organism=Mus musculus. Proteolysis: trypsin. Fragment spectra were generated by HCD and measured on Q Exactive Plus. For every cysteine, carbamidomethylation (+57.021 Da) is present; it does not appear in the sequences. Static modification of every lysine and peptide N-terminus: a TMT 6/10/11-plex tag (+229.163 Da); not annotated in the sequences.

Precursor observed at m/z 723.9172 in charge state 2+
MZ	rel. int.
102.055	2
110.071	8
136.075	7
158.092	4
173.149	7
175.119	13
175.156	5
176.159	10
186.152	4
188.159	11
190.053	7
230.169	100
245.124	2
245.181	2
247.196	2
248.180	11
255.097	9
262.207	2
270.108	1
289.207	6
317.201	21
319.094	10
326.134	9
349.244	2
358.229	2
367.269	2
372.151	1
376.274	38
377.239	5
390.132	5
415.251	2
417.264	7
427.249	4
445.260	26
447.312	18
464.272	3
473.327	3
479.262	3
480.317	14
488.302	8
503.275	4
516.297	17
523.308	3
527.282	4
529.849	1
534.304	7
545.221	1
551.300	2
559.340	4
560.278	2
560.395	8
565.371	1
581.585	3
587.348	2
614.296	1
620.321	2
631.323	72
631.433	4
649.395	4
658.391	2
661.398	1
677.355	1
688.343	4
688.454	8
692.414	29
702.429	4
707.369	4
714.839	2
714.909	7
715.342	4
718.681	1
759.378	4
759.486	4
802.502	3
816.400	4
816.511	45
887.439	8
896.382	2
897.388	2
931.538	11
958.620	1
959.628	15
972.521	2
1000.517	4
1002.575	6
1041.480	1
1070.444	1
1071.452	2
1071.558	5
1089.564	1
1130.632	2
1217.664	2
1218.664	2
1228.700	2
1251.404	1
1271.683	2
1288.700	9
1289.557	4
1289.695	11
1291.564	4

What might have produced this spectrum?
SQAN[+0.9840]GAGALAK
Confidence: very strong

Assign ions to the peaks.
| m/z | ion |
|---|---|
| 230.169 | intact tag |
| 631.323 | b4 |
| 816.511 | y7 |
| 376.274 | y1 |
| 445.260 | b2 |
| 317.201 | b1 |
| 447.312 | y2 |
| 516.297 | b3 |
| 931.538 | y8 |
| 887.439 | b8 |
| 560.395 | y3 |
| 688.454 | y5 |
| 488.302 | a3 |
| 714.909 | prec-18^2 |
| 417.264 | a2 |
| 1002.575 | y9 |
| 289.207 | a1 |
| 1071.558 | b10 |
| 816.400 | b7 |
| 631.433 | y4 |
| 688.343 | b5 |
| 759.486 | y6 |
| 759.378 | b6 |
| 427.249 | b2-18 |
| 1000.517 | b9 |
| 1130.632 | y10 |
| 372.151 | internal QAN[+0.9840]G |
| 614.296 | b4-17 |

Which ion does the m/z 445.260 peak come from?
At m/z 445.260 the ion is b2, which denotes the first 2 residues (SQ), charge 1+.